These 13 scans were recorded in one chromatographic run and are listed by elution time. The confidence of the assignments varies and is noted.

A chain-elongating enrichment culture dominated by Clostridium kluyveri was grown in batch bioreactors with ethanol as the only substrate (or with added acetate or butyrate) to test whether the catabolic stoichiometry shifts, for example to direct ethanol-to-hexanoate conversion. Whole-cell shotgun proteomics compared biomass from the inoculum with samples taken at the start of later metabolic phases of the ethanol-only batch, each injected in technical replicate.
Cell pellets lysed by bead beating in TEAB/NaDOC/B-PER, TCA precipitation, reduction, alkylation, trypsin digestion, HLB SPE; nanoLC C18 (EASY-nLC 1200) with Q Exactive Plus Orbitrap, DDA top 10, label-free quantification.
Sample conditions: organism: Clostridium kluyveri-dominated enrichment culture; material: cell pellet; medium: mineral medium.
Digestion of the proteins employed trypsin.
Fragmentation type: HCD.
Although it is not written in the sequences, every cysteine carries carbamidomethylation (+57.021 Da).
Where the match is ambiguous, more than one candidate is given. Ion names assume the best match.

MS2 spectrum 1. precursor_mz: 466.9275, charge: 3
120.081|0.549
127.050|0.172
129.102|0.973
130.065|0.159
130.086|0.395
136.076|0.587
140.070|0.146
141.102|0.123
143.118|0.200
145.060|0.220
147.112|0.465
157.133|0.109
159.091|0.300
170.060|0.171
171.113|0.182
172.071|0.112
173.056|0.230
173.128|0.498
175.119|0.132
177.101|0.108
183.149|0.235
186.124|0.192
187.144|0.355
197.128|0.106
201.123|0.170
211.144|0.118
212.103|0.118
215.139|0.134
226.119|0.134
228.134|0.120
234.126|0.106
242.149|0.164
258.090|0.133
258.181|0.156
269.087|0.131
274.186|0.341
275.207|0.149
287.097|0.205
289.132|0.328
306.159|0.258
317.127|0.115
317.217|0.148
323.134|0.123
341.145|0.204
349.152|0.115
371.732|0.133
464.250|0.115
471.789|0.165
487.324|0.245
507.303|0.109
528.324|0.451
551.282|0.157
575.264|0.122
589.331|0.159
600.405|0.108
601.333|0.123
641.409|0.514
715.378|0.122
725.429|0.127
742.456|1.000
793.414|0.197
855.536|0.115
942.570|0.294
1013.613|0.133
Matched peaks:
147.112,y(1) +K
528.324,y(4) +NR[Methyl]P
641.409,y(5) +L
742.456,y(6) +T
371.732,y(6)^2
855.536,y(7) +I
942.570,y(8) +S
471.789,y(8)^2
1013.613,y(9) +A
507.303,y(9)^2
173.056,b(2) +DG
287.097,b(3) +N
129.102,y(1)-H2O
130.086,y(1)-NH3
725.429,y(6)-NH3
269.087,b(3)-H2O
145.060,a(2)
Ranking: {"DGNVASITLNR[Methyl]PK": "60%"}
Neutral mass: 1397.761 Da

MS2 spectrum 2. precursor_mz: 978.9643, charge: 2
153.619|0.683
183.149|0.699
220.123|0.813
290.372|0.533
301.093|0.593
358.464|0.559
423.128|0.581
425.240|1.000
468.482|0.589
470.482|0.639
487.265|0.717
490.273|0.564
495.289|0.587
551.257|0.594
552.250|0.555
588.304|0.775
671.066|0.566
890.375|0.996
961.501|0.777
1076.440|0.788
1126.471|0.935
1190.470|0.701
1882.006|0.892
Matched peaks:
551.257,y(5)
890.375,y(8) +HSD
1076.440,y(10) +AD
1190.470,y(11) +N
487.265,y(5)-CH4SO
Ranking: {"ALSGPININADHSDTM[Oxidation]GAR selected as M+1": "60%"}
Neutral mass: 1955.914 Da (M+1 peak)

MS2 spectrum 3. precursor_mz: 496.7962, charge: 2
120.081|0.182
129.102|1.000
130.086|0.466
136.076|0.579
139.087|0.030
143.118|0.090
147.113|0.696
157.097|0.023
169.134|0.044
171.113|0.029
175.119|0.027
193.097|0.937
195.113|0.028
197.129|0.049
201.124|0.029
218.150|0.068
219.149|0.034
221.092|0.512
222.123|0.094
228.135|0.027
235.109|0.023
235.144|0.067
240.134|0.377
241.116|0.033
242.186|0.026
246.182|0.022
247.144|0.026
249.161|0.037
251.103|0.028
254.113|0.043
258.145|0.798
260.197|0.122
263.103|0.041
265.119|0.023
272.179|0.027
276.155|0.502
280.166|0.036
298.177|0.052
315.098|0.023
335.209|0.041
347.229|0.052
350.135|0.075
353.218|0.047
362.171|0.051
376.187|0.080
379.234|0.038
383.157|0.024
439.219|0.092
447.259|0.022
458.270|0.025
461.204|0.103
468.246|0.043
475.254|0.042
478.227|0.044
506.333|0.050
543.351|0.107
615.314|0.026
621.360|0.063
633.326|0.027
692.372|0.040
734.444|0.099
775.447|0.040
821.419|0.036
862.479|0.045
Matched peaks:
147.113,y(1) +K
260.197,y(2) +L
506.333,y(4) +FV
621.360,y(5) +D
734.444,y(6) +L
258.145,b(2) +EK
633.326,b(5) +LDF
129.102,y(1)-H2O
130.086,y(1)-NH3
242.186,y(2)-H2O
240.134,b(2)-H2O
241.116,b(2)-NH3
353.218,b(3)-H2O
468.246,b(4)-H2O
615.314,b(5)-H2O
362.171,int DFV
376.187,int LDF
475.254,int LDFV
120.081,imm F
Ranking: {"EKLDFVLK selected as M+1": "99%"}
Bonds covered: 6 of 7
Neutral mass: 991.578 Da (M+1 peak)

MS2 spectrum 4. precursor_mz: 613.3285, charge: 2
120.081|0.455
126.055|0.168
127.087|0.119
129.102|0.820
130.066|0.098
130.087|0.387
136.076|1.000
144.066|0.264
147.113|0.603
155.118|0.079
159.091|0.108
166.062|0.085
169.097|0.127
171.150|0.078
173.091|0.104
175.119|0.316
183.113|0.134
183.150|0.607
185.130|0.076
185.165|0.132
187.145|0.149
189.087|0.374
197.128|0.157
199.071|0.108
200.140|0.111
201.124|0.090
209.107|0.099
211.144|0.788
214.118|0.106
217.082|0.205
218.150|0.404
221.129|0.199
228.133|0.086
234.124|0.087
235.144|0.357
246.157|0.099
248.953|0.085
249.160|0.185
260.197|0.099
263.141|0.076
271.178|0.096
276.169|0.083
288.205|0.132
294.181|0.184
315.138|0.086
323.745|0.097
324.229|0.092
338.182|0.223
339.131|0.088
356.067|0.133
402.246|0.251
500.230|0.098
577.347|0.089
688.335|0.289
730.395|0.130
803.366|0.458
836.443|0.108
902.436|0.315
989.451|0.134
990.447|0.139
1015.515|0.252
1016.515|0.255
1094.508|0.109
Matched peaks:
175.119,y(1) +R
288.205,y(2) +L
402.246,y(3) +N
688.335,y(6) +GNN[Deamidated]
803.366,y(7) +D
902.436,y(8) +V
1015.515,y(9) +L
211.144,b(2) +LP
324.229,b(3) +L
271.178,y(2)-NH3
183.150,a(2)
1016.515,y(9)+i
Ranking: {"LPLVDGNN[Deamidated]NLR": "70%", "LPLVDGN[Deamidated]NNLR": "20%", "LPLVDGNNN[Deamidated]LR": "10%"}
Neutral mass: 1224.642 Da

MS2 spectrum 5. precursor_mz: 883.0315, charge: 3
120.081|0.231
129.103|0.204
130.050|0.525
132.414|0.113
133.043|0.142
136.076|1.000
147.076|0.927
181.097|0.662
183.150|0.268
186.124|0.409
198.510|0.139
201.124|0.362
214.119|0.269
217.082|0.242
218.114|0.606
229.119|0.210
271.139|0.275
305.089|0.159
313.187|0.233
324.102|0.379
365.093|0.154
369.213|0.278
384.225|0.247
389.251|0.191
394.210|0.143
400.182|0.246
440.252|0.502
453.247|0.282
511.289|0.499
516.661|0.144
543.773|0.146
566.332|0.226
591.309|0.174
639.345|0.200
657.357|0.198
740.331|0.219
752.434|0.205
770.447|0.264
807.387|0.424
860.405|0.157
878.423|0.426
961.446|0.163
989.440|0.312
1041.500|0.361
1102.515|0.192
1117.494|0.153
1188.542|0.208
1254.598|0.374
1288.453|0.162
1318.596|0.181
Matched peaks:
389.251,y(3) +NKK
591.309,y(5) +SD
807.387,y(7) +SE
878.423,y(8) +A
1041.500,y(9) +Y
1188.542,y(10) +F
324.102,b(2) +YC
129.103,y(1)-H2O
860.405,y(8)-H2O
365.093,int CGM[Oxidation]
120.081,imm F
133.043,imm C(cam)
136.076,imm Y
Ranking: {"YCQSCGM[Oxidation]PLSEEFYASESDNKK selected as M+1": "90%"}
Bonds covered: 7 of 21
Neutral mass: 2646.073 Da (M+1 peak)

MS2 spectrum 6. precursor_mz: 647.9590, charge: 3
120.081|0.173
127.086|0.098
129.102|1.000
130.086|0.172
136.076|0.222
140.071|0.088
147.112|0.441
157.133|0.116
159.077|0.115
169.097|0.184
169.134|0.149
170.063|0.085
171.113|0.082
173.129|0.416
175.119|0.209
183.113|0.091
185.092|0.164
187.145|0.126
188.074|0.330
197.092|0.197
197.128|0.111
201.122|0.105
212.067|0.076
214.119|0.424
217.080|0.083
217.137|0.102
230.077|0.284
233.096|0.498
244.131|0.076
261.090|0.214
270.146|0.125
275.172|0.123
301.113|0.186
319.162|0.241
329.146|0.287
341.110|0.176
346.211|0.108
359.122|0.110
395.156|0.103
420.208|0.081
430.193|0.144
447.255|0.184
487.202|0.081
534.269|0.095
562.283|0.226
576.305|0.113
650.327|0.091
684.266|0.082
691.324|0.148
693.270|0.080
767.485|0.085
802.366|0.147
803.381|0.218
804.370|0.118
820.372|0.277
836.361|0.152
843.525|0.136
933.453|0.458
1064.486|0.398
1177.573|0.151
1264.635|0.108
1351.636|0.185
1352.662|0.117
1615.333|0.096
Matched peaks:
147.112,y(1) +K
319.162,y(3) +GD
447.255,y(4) +K
576.305,y(5) +E
691.324,y(6) +D
820.372,y(7) +E
933.453,y(8) +L
1064.486,y(9) +M
1177.573,y(10) +L
1351.636,y(12) +SS
261.090,b(2) +ME
129.102,y(1)-H2O
130.086,y(1)-NH3
244.131,y(2)-H2O
802.366,y(7)-H2O
233.096,a(2)
329.146,int NDV
341.110,int END-H2O
359.122,int END
430.193,int DEKG
487.202,int LEDE
Ranking: {"MENDVSSLMLEDEKGDK selected as M+2": "95%"}
Bonds covered: 11 of 16
Neutral mass: 1940.855 Da (M+2 peak)

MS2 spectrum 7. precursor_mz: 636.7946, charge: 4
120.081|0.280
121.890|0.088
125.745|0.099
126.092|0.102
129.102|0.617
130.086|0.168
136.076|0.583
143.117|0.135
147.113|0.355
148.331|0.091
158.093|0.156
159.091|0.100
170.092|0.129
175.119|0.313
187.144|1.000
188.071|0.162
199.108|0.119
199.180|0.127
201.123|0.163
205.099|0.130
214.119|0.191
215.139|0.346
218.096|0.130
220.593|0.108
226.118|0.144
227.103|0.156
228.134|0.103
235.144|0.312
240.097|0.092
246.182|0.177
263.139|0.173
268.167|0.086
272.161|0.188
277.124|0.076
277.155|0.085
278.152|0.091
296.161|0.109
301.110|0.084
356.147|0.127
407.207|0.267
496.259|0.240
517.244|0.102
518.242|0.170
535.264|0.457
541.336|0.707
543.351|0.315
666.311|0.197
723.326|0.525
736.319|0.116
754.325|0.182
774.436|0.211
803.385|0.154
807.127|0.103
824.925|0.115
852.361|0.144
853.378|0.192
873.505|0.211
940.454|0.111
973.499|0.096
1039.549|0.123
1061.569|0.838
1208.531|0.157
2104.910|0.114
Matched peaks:
175.119,y(1) +R
407.207,y(3) +TM
535.264,y(4) +Q
666.311,y(5) +M
723.326,y(6) +G
852.361,y(7) +E
754.325,b(7)
1208.531,b(11)
158.093,y(1)-NH3
518.242,y(4)-NH3
736.319,b(7)-H2O
218.096,a(2)
356.147,int PEE
Ranking: {"NMVHGNTPEEVKQDLEGMQTMR": "90%"}
Bonds covered: 8 of 21
Neutral mass: 2543.149 Da

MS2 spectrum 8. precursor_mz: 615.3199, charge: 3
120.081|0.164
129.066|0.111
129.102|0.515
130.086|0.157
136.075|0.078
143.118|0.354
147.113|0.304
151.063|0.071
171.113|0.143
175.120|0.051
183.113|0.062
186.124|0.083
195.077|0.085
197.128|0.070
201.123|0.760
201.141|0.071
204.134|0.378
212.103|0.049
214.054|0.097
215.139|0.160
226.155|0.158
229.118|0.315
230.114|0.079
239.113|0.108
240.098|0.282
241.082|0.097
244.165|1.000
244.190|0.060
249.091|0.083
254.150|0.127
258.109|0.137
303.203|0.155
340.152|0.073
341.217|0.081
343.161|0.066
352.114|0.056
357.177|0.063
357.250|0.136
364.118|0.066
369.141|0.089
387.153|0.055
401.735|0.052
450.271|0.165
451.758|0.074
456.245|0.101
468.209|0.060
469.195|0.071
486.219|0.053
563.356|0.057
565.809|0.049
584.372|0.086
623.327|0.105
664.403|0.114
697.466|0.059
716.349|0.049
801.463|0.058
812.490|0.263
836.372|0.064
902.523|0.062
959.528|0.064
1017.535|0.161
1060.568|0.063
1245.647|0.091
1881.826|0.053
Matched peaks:
147.113,y(1) +K
244.165,y(2) +P
357.250,y(3) +L
584.372,y(5) +NL
697.466,y(6) +I
812.490,y(7) +D
959.528,y(8) +M[Oxidation]
1060.568,y(9) +T
129.102,y(1)-H2O
130.086,y(1)-NH3
226.155,y(2)-H2O
341.217,int INL
343.161,int DIN
364.118,int TM[Oxidation]D
456.245,int DINL
136.075,imm Y
Ranking: {"EYYRGLTM[Oxidation]DINLLPK selected as M+2": "99%"}
Bonds covered: 8 of 14
Neutral mass: 1842.938 Da (M+2 peak)

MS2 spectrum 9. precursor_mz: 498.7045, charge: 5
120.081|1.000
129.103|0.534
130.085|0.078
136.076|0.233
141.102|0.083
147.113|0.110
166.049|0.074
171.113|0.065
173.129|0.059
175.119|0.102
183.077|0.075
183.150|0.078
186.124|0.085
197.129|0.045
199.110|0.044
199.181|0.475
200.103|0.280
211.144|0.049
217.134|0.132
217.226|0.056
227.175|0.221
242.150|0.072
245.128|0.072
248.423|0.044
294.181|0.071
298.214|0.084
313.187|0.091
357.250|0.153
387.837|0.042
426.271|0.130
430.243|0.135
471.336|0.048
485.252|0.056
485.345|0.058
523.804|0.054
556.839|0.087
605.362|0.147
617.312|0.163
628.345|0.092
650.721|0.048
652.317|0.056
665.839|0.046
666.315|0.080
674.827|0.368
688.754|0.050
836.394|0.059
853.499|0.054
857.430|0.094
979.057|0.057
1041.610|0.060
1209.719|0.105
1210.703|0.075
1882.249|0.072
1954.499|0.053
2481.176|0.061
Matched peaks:
147.113,y(1) +K
357.250,y(3) +PL
485.345,y(4) +K
556.839,y(10)^2
1209.719,y(11) +P
605.362,y(11)^2
650.721,y(18)^3
227.175,b(2) +LI
298.214,b(3) +A
426.271,b(4) +Q
129.103,y(1)-H2O
130.085,y(1)-NH3
199.181,a(2)
183.150,int LP-CO
186.124,int GK
200.103,int AQ
211.144,int LP
217.134,int PF-CO
242.150,int QL
245.128,int PF
313.187,int IAQ
430.243,int PFGK
628.345,int PFGKPT
120.081,imm F
Ranking: {"LIAQLPFGKPTIPAGEKEIKPLK selected as M+1": "99%"}
Bonds covered: 9 of 22
Neutral mass: 2488.486 Da (M+1 peak)

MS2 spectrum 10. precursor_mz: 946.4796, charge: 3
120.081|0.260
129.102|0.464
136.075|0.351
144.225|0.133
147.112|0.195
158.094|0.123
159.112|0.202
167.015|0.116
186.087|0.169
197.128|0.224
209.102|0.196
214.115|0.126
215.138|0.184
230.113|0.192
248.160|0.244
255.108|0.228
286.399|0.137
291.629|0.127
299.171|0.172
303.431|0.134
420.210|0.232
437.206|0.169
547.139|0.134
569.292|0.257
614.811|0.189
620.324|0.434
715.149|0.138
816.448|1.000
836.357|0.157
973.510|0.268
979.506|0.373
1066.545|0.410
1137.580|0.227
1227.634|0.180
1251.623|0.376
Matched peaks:
147.112,y(1) +K
248.160,y(2) +T
420.210,y(4) +GD
620.324,y(6) +SL
816.448,y(8) +PV
979.506,y(9) +Y
1066.545,y(10) +S
1137.580,y(11) +A
569.292,y(11)^2
1251.623,y(12) +N
973.510,b(8)
129.102,y(1)-H2O
158.094,int QG-CO
186.087,int QG
197.128,int PV
299.171,int LQG
120.081,imm F
136.075,imm Y
Ranking: {"KFLNNDLQGQSVEINASYPVSLGDTK": "90%"}
Bonds covered: 10 of 25
Neutral mass: 2836.417 Da

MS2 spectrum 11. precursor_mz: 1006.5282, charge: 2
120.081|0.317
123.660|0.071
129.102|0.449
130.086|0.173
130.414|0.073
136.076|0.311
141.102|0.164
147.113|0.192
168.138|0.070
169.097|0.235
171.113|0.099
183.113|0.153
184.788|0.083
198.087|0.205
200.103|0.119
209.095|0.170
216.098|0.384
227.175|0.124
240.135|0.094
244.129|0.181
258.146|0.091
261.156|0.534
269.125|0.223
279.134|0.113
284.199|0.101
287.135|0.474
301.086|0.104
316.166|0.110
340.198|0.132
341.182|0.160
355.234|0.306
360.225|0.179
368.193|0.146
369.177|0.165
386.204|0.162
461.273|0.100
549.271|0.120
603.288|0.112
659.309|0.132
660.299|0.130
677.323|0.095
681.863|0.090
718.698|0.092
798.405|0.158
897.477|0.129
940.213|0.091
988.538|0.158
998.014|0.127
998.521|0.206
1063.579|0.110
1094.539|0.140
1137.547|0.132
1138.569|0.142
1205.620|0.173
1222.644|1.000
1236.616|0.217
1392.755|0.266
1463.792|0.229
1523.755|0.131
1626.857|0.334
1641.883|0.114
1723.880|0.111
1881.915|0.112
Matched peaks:
147.113,y(1) +K
261.156,y(2) +N
360.225,y(3) +V
461.273,y(4) +T
1222.644,y(11)
1392.755,y(13) +GL
1463.792,y(14) +A
1626.857,y(15) +Y
216.098,b(2) +QS
287.135,b(3) +A
386.204,b(4) +V
549.271,b(5) +Y
677.323,b(7) +AG
1137.547,b(11)
1236.616,b(12) +V
129.102,y(1)-H2O
130.086,y(1)-NH3
244.129,y(2)-NH3
1205.620,y(11)-NH3
198.087,b(2)-H2O
269.125,b(3)-H2O
368.193,b(4)-H2O
369.177,b(4)-NH3
659.309,b(7)-H2O
660.299,b(7)-NH3
998.014,precursor-NH3^2
141.102,int PA-CO
169.097,int PA
171.113,int AV
240.135,int SAV-H2O
258.146,int SAV
316.166,int PAF
120.081,imm F
136.076,imm Y
998.521,precursor-NH3^2+i
Ranking: {"QSAVYAGLPVEVPAFTVNK, carrying a sodium ion in place of a proton (+21.982 Da) at an undetermined site": "90%"}
Neutral mass: 2011.042 Da

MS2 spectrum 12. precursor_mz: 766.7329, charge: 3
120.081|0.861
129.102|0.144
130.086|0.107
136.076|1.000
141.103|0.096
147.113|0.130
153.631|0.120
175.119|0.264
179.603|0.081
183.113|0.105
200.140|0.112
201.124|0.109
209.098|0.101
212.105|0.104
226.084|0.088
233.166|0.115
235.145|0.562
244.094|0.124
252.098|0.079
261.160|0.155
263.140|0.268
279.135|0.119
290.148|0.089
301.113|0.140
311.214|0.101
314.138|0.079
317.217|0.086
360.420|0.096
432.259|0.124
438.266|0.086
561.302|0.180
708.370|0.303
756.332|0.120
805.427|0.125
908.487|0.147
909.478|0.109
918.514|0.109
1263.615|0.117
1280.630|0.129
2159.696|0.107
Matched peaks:
175.119,y(1) +R
432.259,y(4) +SAV
561.302,y(5) +E
708.370,y(6) +F
908.487,y(8) +SL
263.140,b(2) +YV
805.427,b(8)
918.514,b(9) +L
235.145,a(2)
183.113,int SL-H2O
201.124,int SL
226.084,int EN-H2O
233.166,int LF-CO
244.094,int EN
261.160,int LF
120.081,imm F
136.076,imm Y
Ranking: {"YVIGFPAGLVENESLFESAVR selected as M+1": "90%"}
Bonds covered: 8 of 20
Neutral mass: 2297.177 Da (M+1 peak)

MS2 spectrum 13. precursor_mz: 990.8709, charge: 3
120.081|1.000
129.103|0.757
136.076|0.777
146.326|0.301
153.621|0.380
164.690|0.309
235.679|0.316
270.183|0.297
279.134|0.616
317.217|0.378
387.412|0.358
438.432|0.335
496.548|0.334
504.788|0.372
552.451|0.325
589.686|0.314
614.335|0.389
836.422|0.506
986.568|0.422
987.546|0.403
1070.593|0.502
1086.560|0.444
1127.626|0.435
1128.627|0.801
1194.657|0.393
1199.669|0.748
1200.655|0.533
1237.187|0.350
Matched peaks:
317.217,y(3) +LGK
986.568,y(9)
1128.627,y(11) +AA
1199.669,y(12) +A
1070.593,b(10)
1127.626,b(11) +G
129.103,y(1)-H2O
270.183,int LVG
Ranking: {"LMGKEEGILVGISSGANIAAAIQVAEELGK selected as M+2": "45%", "LMGKEEGILVGISSGAN[Deamidated]IAAAIQVAEELGK selected as M+1": "15%"}
Neutral mass: 2969.591 Da (M+2 peak)